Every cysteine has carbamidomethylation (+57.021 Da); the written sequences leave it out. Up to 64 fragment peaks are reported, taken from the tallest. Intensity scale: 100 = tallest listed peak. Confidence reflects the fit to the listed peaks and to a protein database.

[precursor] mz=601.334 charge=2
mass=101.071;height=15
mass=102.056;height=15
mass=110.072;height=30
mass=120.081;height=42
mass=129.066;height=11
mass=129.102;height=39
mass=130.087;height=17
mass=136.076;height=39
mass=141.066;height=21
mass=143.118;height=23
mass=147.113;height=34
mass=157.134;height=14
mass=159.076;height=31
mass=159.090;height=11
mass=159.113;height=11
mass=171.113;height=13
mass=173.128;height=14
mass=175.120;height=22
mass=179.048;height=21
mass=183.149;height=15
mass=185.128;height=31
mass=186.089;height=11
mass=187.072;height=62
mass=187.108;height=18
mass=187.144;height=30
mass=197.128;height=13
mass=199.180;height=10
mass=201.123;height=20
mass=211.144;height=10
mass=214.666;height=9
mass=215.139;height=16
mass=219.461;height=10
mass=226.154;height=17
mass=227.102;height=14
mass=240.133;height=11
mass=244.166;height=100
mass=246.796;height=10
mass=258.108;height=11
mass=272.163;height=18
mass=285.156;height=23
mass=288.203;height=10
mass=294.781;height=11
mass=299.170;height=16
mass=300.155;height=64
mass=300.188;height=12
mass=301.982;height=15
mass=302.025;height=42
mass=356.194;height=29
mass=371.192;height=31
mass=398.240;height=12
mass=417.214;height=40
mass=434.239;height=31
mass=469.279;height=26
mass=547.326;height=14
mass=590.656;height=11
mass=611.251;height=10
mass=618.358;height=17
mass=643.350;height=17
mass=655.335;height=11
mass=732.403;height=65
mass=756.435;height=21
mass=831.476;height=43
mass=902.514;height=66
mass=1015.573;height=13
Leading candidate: GEIAVNALW[Trp->Kynurenin]PK
Assignment confidence: probable
Modifications: oxidation to kynurenine on W9
Monoisotopic mass: 1200.6503 Da
Explained intensity: 60%
Backbone bonds with an ion: 9 of 10
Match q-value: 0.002
From protein: Hydroxysteroid dehydrogenase-like protein 2 (HSDL2, Q6YN16)
Residues: 188-198
Species: Homo sapiens
Measured neutral mass: 1200.653 Da
Marked peaks: 244.166 [y2], 902.514 [y8], 732.403 [y6], 300.155 [b3], 187.072 [b2], 831.476 [y7], 417.214 [y3-NH3], 129.102 [y1-H2O], 147.113 [y1], 185.128 [int IA], 434.239 [y3], 371.192 [b4], 159.076 [a2], 356.194 [int AVNA], 285.156 [int AVN], 143.118 [int AV-CO], 272.163 [a3], 226.154 [y2-H2O], 130.087 [y1-NH3], 618.358 [y5], 299.170 [int NAL], 102.056 [imm. E], 157.134 [int IA-CO], 547.326 [y4], 171.113 [int AV], 1015.573 [y9], 398.240 [int IAVN], 159.090 [imm. W], 186.089 [int NA], 655.335 [b7]

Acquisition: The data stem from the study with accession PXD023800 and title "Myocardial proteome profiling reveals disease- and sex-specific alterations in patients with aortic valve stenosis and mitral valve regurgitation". Sample: Homo sapiens. The sample: run type: pooled QC; method: Q Exactive HF-X, label-free data-dependent acquisition, unfractionated. Proteins were cut into peptides with trypsin. Ions fragmented via HCD.